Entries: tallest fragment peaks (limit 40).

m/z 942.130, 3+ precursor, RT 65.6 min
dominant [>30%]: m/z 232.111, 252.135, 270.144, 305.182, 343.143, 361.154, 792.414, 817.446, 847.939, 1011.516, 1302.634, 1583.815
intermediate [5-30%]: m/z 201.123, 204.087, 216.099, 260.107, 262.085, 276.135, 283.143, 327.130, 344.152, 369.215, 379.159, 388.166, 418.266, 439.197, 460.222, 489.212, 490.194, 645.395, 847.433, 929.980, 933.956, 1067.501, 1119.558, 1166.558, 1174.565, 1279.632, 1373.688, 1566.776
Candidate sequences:
1. VTC(+57.02)VQSQYFQPLAYQH(+57.02)GDQVLSAK, probability 75%
Neutral mass: 2823.368 Da
Explained peaks: y3 (305.182), y4 (418.266), y6 (645.395), y8 (817.446), y9 (1011.516), y11 (1302.634), y12 (1373.688), y14 (1583.815), y14++ (792.414), y16++ (929.980), b2 (201.123), b3 (361.154), b4 (460.222), y14-NH3 (1566.776), y15-H2O++ (847.433), y15-NH3++ (847.939), y20-NH3++ (1174.565), b3-H2O (343.143), int(QS) (216.099), int(C(+57.02)V-CO) (232.111), int(C(+57.02)V) (260.107), int(TC(+57.02)) (262.085), int(FQ) (276.135), int(SQY) (379.159), int(C(+57.02)VQ) (388.166), int(QYF) (439.197), int(TC(+57.02)VQ) (489.212)

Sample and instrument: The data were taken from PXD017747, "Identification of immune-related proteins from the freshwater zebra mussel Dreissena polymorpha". Sample: Dreissena polymorpha. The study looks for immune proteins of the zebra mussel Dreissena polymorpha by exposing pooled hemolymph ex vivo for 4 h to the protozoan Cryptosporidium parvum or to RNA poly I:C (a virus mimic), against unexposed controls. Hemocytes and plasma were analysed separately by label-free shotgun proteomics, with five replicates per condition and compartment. Digestion protease: trypsin. Mass spectrometer used: Q Exactive HF.